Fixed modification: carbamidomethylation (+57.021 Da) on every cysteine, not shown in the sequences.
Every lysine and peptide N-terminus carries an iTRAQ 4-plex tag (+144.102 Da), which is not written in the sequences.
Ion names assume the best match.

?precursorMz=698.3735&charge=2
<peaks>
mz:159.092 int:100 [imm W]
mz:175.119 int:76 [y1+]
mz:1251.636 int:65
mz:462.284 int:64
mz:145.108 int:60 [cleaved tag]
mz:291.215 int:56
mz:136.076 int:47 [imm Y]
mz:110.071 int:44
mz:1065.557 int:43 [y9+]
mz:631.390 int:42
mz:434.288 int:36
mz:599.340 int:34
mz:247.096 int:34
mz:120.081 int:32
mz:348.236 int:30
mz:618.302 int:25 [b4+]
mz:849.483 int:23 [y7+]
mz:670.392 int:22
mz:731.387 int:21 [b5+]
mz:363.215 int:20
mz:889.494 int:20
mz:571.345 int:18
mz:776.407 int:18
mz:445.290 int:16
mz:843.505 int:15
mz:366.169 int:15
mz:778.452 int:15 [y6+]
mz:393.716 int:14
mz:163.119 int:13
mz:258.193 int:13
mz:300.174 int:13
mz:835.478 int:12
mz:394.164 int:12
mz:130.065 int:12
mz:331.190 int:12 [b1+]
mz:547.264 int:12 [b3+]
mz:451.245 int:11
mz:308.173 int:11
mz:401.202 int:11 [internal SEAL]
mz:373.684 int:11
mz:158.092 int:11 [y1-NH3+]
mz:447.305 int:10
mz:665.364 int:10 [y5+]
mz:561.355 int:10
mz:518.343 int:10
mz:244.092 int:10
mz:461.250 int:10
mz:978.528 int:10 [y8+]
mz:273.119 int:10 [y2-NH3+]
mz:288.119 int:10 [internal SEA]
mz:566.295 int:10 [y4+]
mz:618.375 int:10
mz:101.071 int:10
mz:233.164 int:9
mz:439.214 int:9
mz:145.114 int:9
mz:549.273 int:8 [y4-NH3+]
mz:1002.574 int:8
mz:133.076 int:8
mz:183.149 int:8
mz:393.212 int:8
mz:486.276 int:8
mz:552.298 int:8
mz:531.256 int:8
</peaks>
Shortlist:
#1 WSEALVLYDR: very strong, 99%
Elemental formula: C62[13C]3H98N15[15N]O18
Theoretical neutral mass: 1394.7316 Da
Intensity explained: 37%
Backbone bonds with an ion: 7 of 9
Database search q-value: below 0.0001
From protein: Signal recognition particle subunit SRP68 (Srp68, Q8BMA6)
Location: 478-487
Order not fixed by the main ion series: L7-D9

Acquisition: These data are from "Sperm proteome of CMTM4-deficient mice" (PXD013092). The analysed material came from Mus musculus. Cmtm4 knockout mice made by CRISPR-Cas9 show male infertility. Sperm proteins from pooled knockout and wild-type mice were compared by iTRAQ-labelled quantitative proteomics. Conditions of this sample: material: sperm; itraq mix: Cmtm4 knockout and wild type. Proteolysis was carried out with trypsin. MS used: Q Exactive.